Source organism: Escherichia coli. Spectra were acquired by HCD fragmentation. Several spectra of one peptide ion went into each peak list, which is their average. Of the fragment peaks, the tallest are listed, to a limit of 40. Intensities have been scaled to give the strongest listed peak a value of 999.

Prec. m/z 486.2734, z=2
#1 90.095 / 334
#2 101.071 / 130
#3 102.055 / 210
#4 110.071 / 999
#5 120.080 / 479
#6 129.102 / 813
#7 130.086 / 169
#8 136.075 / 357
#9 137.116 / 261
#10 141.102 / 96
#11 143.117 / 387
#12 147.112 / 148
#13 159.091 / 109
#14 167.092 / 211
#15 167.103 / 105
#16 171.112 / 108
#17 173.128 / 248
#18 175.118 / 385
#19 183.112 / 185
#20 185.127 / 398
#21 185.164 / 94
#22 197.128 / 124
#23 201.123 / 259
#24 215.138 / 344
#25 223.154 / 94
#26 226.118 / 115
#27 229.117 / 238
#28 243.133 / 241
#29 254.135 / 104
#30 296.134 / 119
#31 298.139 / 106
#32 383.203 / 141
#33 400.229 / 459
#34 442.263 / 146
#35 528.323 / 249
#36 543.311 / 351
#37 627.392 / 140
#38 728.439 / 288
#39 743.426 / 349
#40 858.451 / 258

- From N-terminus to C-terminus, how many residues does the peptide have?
  The peptide is 9 residues long.

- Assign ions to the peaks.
  y1 at 185.127 | a2 at 201.123 | b2 at 229.117 | b3-18 at 298.139 | y4 at 442.263 | y5 at 543.311 | y7 at 743.426 | y8 at 858.451

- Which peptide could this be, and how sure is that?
  IDSLTAVSR[Label:13C(6)15N(4)]
ID confidence: almost certain, 99%

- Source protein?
  Acetyl-coenzyme A carboxylase carboxyl transferase subunit alpha (accA, P0ABD5), residues 19 to 27.